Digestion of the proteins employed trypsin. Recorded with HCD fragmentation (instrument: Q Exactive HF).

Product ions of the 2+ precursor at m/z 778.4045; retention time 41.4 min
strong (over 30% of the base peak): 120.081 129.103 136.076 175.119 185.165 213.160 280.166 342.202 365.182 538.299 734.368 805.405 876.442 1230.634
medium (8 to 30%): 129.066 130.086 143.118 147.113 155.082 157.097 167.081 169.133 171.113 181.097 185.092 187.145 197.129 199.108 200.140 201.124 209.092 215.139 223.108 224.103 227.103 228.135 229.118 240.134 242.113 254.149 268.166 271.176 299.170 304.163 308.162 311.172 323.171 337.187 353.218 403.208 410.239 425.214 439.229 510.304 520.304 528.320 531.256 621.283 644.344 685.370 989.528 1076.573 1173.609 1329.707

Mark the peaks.
175.12 y1, 304.16 y2, 621.28 y5, 734.37 y6, 805.41 y7, 403.21 y7^2, 876.44 y8, 989.53 y9, 1173.61 y11, 1230.63 y12, 1329.71 y13, 227.10 b2, 209.09 b2-H2O, 308.16 b3-H2O, 365.18 b4-H2O, 199.11 a2, 224.10 internal GPS-H2O, 242.11 internal GPS, 254.15 internal PVG

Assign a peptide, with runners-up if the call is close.
1. EPVGPSIAALTSEER: 99%

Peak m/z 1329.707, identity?
m/z 1329.707 represents y13, namely the last 13 residues (VGPSIAALTSEER), charge 1+.

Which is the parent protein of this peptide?
Peroxisomal carnitine O-octanoyltransferase (Crot, Q9DC50), residues 231 to 245.